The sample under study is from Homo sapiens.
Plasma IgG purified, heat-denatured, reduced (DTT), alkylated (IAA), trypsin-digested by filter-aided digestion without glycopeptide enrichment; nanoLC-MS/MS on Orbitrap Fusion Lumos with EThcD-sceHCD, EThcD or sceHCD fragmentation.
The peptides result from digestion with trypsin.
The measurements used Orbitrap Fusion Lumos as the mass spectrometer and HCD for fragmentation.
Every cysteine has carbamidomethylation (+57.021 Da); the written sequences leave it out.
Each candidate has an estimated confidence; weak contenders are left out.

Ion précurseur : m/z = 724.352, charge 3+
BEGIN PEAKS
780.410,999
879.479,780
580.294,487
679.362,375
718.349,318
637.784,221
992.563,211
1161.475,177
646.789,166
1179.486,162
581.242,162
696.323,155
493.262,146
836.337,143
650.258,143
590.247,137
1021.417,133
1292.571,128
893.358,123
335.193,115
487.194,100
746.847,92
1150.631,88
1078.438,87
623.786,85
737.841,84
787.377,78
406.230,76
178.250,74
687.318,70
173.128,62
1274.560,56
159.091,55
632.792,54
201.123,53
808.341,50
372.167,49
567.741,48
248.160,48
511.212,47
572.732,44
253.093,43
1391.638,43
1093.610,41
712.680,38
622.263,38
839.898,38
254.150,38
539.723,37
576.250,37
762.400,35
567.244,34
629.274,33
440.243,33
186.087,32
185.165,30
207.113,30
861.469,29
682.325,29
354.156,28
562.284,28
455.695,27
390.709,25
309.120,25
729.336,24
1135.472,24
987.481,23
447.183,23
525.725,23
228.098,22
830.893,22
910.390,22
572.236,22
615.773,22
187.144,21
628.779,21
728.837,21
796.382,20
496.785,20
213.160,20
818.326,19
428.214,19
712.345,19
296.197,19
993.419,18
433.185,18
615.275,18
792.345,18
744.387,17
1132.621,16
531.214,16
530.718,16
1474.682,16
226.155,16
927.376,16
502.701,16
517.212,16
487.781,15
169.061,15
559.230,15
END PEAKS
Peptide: MFFAHW[Oxidation]GQGTLVTVSSASTK
Chance of being right: 0.45
Close rivals: M[Oxidation]FFAHWGQGTLVTVSSASTK [0.40]; other [0.15]
Too few site-determining ions to place the modification firmly.
Source protein: Immunoglobulin gamma-1 heavy chain (P0DOX5)
Position in protein: 104-123
Species: Homo sapiens
Measured neutral mass: 2170.034 Da
Peak assignments (top candidate):
159.091  y3-H2O^2+
173.128  int VT-CO
185.165  int LV-CO
186.087  int GQ
201.123  int VT
213.160  int LV
248.160  y2
335.193  y3
390.709  y8^2+
406.230  y4
440.243  y9^2+
487.781  y10-H2O^2+
493.262  y5
496.785  y10^2+
502.701  b8-NH3^2+
530.718  b9-H2O^2+
531.214  b9-NH3^2+
539.723  b9^2+
562.284  y6-H2O
580.294  y6
581.242  b10-H2O^2+
590.247  b10^2+
637.784  b11-H2O^2+
646.789  b11^2+
679.362  y7
687.318  b12-H2O^2+
696.323  b12^2+
718.349  prec-H2O^3+
737.841  b13-H2O^2+
746.847  b13^2+
762.400  y8-H2O
780.410  y8
787.377  b14-H2O^2+
796.382  b14^2+
830.893  b15-H2O^2+
839.898  b15^2+
861.469  y9-H2O
879.479  y9
992.563  y10
1093.610  y11
1132.621  y12-H2O
1150.631  y12
1179.486  b10
1274.560  b11-H2O
1292.571  b11
1391.638  b12
1474.682  b13-H2O